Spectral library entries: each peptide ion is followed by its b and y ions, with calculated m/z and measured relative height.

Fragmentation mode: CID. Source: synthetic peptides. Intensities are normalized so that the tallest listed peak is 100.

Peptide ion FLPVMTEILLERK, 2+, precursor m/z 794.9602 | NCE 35
303.214: 3% "y(2)"
432.257: 1% "y(3)"
545.341: 5% "y(4)"
566.823: 3% "y(9)^2"
588.321: 2% "b(5)"
616.358: 1% "y(10)^2"
658.425: 5% "y(5)"
664.884: 100% "y(11)^2"
721.426: 4% "y(12)^2"
771.509: 7% "y(6)"
900.551: 3% "y(7)"
931.496: 2% "b(8)"
1001.599: 7% "y(8)"
1044.580: 2% "b(9)"
1132.639: 5% "y(9)"
1231.708: 1% "y(10)"
1328.761: 8% "y(11)"
1442.808: 1% "b(12)"

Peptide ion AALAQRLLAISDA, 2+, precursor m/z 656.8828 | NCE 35
205.082: 1% "y(2)"
292.114: 30% "y(3)"
327.203: 2% "b(4)"
405.198: 9% "y(4)"
419.269: 1% "b(8)^2"
454.787: 11% "b(9)^2"
455.261: 5% "b(5)"
476.235: 22% "y(5)"
511.329: 23% "b(10)^2"
554.846: 12% "b(11)^2"
585.846: 2% "y(11)^2"
589.319: 6% "y(6)"
611.362: 4% "b(6)"
612.359: 12% "b(12)^2"
621.364: 2% "y(12)^2"
702.403: 1% "y(7)"
724.446: 5% "b(7)"
837.531: 43% "b(8)"
908.568: 25% "b(9)"
986.563: 1% "y(9)"
1021.652: 100% "b(10)"
1108.684: 2% "b(11)"

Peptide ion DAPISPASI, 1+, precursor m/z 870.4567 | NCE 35
387.224: 44% "y(4)"
474.256: 27% "y(5)"
484.240: 7% "b(5)"
652.330: 9% "b(7)"
684.393: 100% "y(7)"
739.362: 23% "b(8)"
755.430: 2% "y(8)"

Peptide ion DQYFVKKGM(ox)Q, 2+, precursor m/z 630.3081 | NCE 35
244.093: 31% "b(2)"
294.112: 3% "y(2)"
351.133: 4% "y(3)"
353.699: 3% "y(6)^2"
407.156: 27% "b(3)"
427.234: 9% "y(7)^2"
455.245: 3% "b(7)^2"
479.228: 19% "y(4)"
483.756: 12% "b(8)^2"
508.765: 60% "y(8)^2"
554.225: 21% "b(4)"
557.273: 61% "b(9)^2"
572.795: 100% "y(9)^2"
607.323: 81% "y(5)"
653.293: 9% "b(5)"
706.392: 34% "y(6)"
781.388: 3% "b(6)"
853.460: 49% "y(7)"
909.483: 6% "b(7)"
966.504: 1% "b(8)"
1016.523: 19% "y(8)"
1113.540: 9% "b(9)"

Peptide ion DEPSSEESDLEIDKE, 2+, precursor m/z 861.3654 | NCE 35
276.155: 1% "y(2)"
391.182: 4% "y(3)"
504.266: 5% "y(4)"
633.309: 4% "y(5)"
739.331: 100% "y(13)^2"
746.393: 3% "y(6)"
774.279: 2% "b(7)"
948.452: 4% "y(8)"
976.338: 1% "b(9)"
1077.495: 4% "y(9)"
1089.422: 3% "b(10)"
1206.537: 2% "y(10)"
1218.464: 5% "b(11)"
1293.569: 3% "y(11)"
1331.548: 5% "b(12)"
1380.601: 1% "y(12)"
1446.575: 2% "b(13)"
1477.654: 3% "y(13)"

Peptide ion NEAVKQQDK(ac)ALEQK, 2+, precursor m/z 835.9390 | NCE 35
244.093: 7% "b(2)"
275.171: 5% "y(2)"
315.130: 19% "b(3)"
404.214: 7% "y(3)"
414.198: 14% "b(4)"
501.267: 3% "y(8)^2"
517.298: 13% "y(4)"
542.293: 6% "b(5)"
565.296: 7% "y(9)^2"
577.794: 4% "b(10)^2"
588.335: 19% "y(5)"
629.344: 24% "y(10)^2"
634.336: 6% "b(11)^2"
670.352: 33% "b(6)"
678.878: 15% "y(11)^2"
698.857: 9% "b(12)^2"
714.396: 42% "y(12)^2"
758.441: 100% "y(6)"
762.886: 17% "b(13)^2"
778.918: 9% "y(13)^2"
798.410: 20% "b(7)"
873.468: 23% "y(7)"
913.437: 63% "b(8)"
1001.526: 25% "y(8)"
1083.543: 11% "b(9)"
1129.585: 53% "y(9)"
1154.580: 15% "b(10)"
1257.680: 50% "y(10)"
1267.664: 18% "b(11)"
1356.748: 8% "y(11)"
1396.707: 22% "b(12)"
1427.785: 4% "y(12)"
1524.765: 6% "b(13)"

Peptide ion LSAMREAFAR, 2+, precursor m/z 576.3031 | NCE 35
175.119: 26% "y(1)"
201.123: 5% "b(2)"
246.156: 10% "y(2)"
272.160: 7% "b(3)"
297.156: 2% "y(5)^2"
375.206: 7% "y(6)^2"
380.195: 3% "b(7)^2"
393.224: 21% "y(3)"
403.201: 4% "b(4)"
440.727: 9% "y(7)^2"
453.729: 3% "b(8)^2"
464.262: 74% "y(4)"
476.245: 22% "y(8)^2"
489.247: 2% "b(9)^2"
519.761: 28% "y(9)^2"
559.302: 50% "b(5)"
593.304: 56% "y(5)"
688.345: 51% "b(6)"
749.405: 3% "y(6)"
759.382: 25% "b(7)"
880.446: 2% "y(7)"
906.450: 45% "b(8)"
951.483: 2% "y(8)"
977.487: 100% "b(9)"
1038.515: 3% "y(9)"

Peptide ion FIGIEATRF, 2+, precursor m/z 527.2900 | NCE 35
166.086: 2% "y(1)"
261.160: 21% "b(2)"
318.181: 10% "b(3)"
322.187: 3% "y(2)"
397.214: 2% "y(7)^2"
423.235: 7% "y(3)"
431.265: 16% "b(4)"
444.751: 33% "b(8)^2"
453.756: 4% "y(8)^2"
494.272: 14% "y(4)"
560.308: 7% "b(5)"
623.315: 51% "y(5)"
631.345: 4% "b(6)"
732.393: 2% "b(7)"
736.399: 5% "y(6)"
793.420: 100% "y(7)"
888.494: 8% "b(8)"

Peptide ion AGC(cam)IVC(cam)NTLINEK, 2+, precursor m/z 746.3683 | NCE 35
276.155: 7% "y(2)"
289.096: 17% "b(3)"
359.211: 1% "y(6)^2"
390.198: 74% "y(3)"
402.181: 16% "b(4)"
501.249: 28% "b(5)"
503.282: 41% "y(4)"
545.782: 1% "y(9)^2"
602.324: 3% "y(10)^2"
616.366: 24% "y(5)"
661.280: 19% "b(6)"
682.339: 19% "y(11)^2"
710.850: 5% "y(12)^2"
717.414: 17% "y(6)"
775.323: 3% "b(7)"
831.457: 27% "y(7)"
876.370: 6% "b(8)"
989.454: 16% "b(9)"
991.488: 100% "y(8)"
1090.556: 70% "y(9)"
1102.538: 52% "b(10)"
1203.640: 16% "y(10)"
1216.581: 12% "b(11)"
1345.624: 8% "b(12)"

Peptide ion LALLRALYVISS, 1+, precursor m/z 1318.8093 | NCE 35
411.297: 4% "b(4)"
567.398: 30% "b(5)"
638.435: 9% "b(6)"
751.519: 12% "b(7)"
752.419: 2% "y(7)"
908.520: 11% "y(8)"
914.582: 33% "b(8)"
1013.651: 41% "b(9)"
1021.604: 15% "y(9)"
1126.735: 46% "b(10)"
1134.688: 18% "y(10)"
1205.725: 6% "y(11)"
1213.767: 100% "b(11)"

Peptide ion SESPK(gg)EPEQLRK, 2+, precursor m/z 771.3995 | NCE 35
303.214: 3% "y(2)"
304.114: 2% "b(3)"
416.298: 7% "y(3)"
544.357: 14% "y(4)"
571.320: 9% "y(8)^2"
620.296: 100% "b(10)^2"
643.305: 24% "b(5)"
663.362: 88% "y(10)^2"
673.399: 2% "y(5)"
698.347: 7% "b(11)^2"
899.495: 23% "y(7)"
998.443: 3% "b(8)"
1126.501: 2% "b(9)"
1141.632: 3% "y(8)"
1238.685: 5% "y(9)"
1239.585: 5% "b(10)"
1395.686: 1% "b(11)"

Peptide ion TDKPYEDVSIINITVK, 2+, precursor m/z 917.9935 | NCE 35
345.177: 3% "b(3)"
347.229: 6% "y(3)"
442.230: 2% "b(4)"
460.313: 2% "y(4)"
518.235: 1% "b(9)^2"
574.356: 11% "y(5)"
605.293: 4% "b(5)"
687.440: 16% "y(6)"
688.341: 7% "b(12)^2"
734.336: 13% "b(6)"
744.883: 2% "b(13)^2"
745.909: 8% "y(13)^2"
795.406: 2% "b(14)^2"
800.524: 11% "y(7)"
809.956: 79% "y(14)^2"
849.362: 17% "b(7)"
867.470: 4% "y(15)^2"
887.556: 31% "y(8)"
948.431: 14% "b(8)"
986.624: 24% "y(9)"
1035.463: 4% "b(9)"
1101.651: 24% "y(10)"
1148.547: 10% "b(10)"
1230.694: 13% "y(11)"
1261.631: 9% "b(11)"
1375.674: 5% "b(12)"
1393.757: 7% "y(12)"
1488.758: 8% "b(13)"
1490.810: 100% "y(13)"
1589.806: 3% "b(14)"
1688.874: 3% "b(15)"

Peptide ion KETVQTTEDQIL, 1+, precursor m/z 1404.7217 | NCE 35
586.320: 3% "b(5)"
687.367: 3% "b(6)"
788.415: 5% "b(7)"
917.457: 10% "b(8)"
947.468: 2% "y(8)"
1032.484: 46% "b(9)"
1160.543: 26% "b(10)"
1273.627: 100% "b(11)"

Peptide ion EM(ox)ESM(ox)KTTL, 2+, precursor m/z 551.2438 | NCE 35
233.150: 52% "y(2)"
277.085: 17% "b(2)"
334.197: 11% "y(3)"
406.128: 4% "b(3)"
413.205: 13% "y(7)^2"
435.173: 20% "b(7)^2"
462.292: 63% "y(4)"
485.696: 100% "b(8)^2"
486.722: 33% "y(8)^2"
493.160: 4% "b(4)"
609.328: 20% "y(5)"
640.195: 9% "b(5)"
696.360: 35% "y(6)"
768.290: 7% "b(6)"
825.402: 46% "y(7)"
869.338: 28% "b(7)"
970.386: 13% "b(8)"